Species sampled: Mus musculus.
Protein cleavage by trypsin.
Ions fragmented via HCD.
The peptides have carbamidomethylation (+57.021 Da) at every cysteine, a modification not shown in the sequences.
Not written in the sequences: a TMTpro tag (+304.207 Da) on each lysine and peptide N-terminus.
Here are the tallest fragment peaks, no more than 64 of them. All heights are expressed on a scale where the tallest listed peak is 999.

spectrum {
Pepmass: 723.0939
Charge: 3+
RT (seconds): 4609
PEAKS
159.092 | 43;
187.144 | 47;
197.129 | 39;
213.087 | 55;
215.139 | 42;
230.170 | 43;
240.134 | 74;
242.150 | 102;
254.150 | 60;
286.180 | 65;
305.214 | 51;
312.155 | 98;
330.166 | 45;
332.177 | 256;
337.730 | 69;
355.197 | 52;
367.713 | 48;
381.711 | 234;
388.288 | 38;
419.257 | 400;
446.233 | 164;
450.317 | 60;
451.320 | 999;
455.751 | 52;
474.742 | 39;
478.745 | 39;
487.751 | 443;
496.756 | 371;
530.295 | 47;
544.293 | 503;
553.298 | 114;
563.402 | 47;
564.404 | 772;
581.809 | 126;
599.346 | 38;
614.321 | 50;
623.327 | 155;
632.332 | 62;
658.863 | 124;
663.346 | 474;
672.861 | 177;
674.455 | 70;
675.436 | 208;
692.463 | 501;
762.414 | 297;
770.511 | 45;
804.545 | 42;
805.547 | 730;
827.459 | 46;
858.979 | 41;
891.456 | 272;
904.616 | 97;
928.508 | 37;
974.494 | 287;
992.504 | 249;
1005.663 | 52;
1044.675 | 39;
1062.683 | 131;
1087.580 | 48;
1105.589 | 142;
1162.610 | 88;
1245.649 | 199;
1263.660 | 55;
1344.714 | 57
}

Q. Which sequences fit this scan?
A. NPM(ox)VETLGTVLQLK
Conf.: very high, 99%

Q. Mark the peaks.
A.
451.320  y1
564.404  y2
692.463  y3
805.547  y4
904.616  y5
1005.663  y6
1062.683  y7
419.257  b1
663.346  b3
762.414  b4
891.456  b5
992.504  b6
1105.589  b7
1162.610  b8
1263.660  b9
674.455  y3-18
675.436  y3-17
1044.675  y7-18
599.346  b3-64
827.459  b5-64
928.508  b6-64
974.494  b6-18
1087.580  b7-18
1245.649  b9-18
1344.714  b10-18
187.144  int(TL-28)
197.129  int(TL-18)
215.139  int(TL)
242.150  int(LQ)
312.155  int(VET-18)
330.166  int(VET)
305.214  whole tag

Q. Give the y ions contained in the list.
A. y1, y2, y3, y4, y5, y6 and y7.